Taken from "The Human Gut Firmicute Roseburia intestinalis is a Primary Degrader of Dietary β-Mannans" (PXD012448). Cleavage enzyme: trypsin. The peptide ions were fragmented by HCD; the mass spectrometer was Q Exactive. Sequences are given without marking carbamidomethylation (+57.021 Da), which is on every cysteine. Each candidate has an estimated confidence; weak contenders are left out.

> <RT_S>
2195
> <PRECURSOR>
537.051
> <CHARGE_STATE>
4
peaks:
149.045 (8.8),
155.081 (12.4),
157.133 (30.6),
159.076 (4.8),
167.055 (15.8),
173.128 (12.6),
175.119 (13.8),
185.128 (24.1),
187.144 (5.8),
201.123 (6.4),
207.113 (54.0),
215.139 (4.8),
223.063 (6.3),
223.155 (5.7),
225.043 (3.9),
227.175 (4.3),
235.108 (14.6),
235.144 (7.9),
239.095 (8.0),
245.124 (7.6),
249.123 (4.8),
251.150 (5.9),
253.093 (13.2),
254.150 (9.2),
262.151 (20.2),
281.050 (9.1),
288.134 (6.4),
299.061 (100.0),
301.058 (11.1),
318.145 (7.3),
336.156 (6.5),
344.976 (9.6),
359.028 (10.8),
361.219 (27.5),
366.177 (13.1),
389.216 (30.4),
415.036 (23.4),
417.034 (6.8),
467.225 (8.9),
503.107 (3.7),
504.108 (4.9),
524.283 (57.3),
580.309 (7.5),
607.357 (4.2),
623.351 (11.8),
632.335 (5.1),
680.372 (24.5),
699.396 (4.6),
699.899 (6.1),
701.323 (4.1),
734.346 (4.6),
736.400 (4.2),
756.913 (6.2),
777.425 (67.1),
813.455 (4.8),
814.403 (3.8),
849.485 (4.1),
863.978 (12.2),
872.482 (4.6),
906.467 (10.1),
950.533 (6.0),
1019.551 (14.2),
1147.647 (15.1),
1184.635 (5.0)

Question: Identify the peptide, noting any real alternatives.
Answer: IASFTIDHIKLEPGVYVSR
How sure: almost certain, 99%

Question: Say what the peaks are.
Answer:
ion	m/z
internal PG	155.081
a2	157.133
internal AS	159.076
y1	175.119
b2	185.128
internal TI-CO	187.144
internal SF-CO	207.113
internal TI	215.139
internal HI-CO	223.155
internal SF	235.108
y2-NH3	245.124
internal FT	249.123
internal HI	251.150
internal DH	253.093
b3-H2O	254.150
y2	262.151
internal SFT-H2O	318.145
internal SFT	336.156
y3	361.219
internal IDH	366.177
y7^2	389.216
internal TIDH	467.225
y4	524.283
y5	623.351
y6	680.372
y12^2	699.396
y12^2 13C	699.899
y13^2	756.913
y7	777.425
y14^2	813.455
y15^2	863.978
y8	906.467
y9	1019.551
y10	1147.647